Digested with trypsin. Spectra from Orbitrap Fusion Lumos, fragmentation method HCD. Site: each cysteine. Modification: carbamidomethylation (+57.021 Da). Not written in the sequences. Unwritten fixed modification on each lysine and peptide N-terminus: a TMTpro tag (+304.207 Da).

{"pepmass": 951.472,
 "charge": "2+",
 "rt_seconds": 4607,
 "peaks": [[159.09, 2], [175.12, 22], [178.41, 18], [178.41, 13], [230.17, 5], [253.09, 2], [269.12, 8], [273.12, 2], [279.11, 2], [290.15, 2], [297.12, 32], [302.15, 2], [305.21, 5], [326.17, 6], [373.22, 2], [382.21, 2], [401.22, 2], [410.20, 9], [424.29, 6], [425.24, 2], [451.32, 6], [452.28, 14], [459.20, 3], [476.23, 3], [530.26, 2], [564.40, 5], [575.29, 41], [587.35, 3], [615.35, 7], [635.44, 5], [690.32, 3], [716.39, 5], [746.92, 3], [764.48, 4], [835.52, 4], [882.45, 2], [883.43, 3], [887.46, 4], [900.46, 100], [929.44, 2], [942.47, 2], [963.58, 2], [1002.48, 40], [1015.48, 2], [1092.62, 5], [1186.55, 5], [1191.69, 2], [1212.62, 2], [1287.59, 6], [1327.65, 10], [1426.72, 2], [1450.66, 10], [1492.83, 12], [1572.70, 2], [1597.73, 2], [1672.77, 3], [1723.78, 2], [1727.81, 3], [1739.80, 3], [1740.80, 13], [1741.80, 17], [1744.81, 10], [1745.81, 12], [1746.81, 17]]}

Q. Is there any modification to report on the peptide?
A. None to report.

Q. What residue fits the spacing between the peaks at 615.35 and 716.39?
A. Observed 101.04, residue mass 101.05, matched to threonine (T).

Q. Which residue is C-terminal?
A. R (arginine).

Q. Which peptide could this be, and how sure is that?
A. FYTGNDPLDVWDR (confidence 0.99)

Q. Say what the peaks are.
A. 175.12: y1, 290.15: y2, 476.23: y3, 575.29: y4, 690.32: y5, 900.46: y7, 1015.48: y8, 1186.55: y10, 1287.59: y11, 1450.66: y12, 452.28: b1, 615.35: b2, 716.39: b3, 887.46: b5, 1002.48: b6, 1212.62: b8, 1327.65: b9, 1426.72: b10, 1727.81: b12, 273.12: y2-NH3, 459.20: y3-NH3, 882.45: y7-H2O, 883.43: y7-NH3, 424.29: a1, 587.35: a2, 942.47: precursor-H2O^2, 326.17: int DPL, 425.24: int PLDV, 159.09: imm. W, 305.21: intact tag

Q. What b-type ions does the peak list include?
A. b1, b2, b3, b5, b6, b8, b9, b10 and b12.

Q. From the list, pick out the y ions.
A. y1, y2, y3, y4, y5, y7, y8, y10, y11 and y12.

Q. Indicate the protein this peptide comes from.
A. Mitotic checkpoint serine/threonine-protein kinase BUB1 beta (BUB1B, O60566), residues 68 to 80.